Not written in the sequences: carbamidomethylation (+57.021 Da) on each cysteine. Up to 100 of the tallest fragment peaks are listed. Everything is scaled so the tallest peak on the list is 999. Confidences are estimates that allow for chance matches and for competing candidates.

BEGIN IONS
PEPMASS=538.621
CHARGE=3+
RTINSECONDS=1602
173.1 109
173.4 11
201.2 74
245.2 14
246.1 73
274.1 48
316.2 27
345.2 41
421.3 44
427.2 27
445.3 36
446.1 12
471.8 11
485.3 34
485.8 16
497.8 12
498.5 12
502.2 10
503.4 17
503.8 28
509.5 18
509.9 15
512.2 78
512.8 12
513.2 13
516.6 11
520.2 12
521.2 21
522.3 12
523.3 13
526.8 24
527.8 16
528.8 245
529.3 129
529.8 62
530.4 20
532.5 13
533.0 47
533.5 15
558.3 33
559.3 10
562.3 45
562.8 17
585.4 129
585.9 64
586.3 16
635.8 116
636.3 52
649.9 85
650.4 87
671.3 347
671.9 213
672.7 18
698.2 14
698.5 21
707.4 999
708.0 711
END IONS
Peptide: SLDEISQPAQELKR
Assignment confidence: fairly high
Close rivals: KDTGRLHVDFAQAR, very low
Modifications: none | Elemental formula: C68H116N20O25 | Cleavages seen: 6 of 13 | Measured neutral mass: 1612.841 Da | Order not fixed by the main ion series: S1-L2, P8-R14
Marked peaks, taking the likeliest candidate: 421.3 (y_7^2) | 485.3 (y_8^2) | 528.8 (y_9^2) | 585.4 (y_10^2) | 649.9 (y_11^2) | 707.4 (y_12^2) | 201.2 (b_2) | 316.2 (b_3) | 445.3 (b_4) | 558.3 (b_5) | 173.1 (a_2) | 559.3 (b_5 isotope)

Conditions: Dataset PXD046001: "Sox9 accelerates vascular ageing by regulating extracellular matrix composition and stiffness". The sample originates from Homo sapiens. Experimental condition: strain: primary aortic vascular smooth muscle cells; material: decellularized extracellular matrix; genotype: control; treatment: EGFP control adenovirus; cell state: young (early passage). enzyme=trypsin. The measurements were made on Orbitrap Fusion Lumos. Fragment m/z values are accurate only to about 0.5.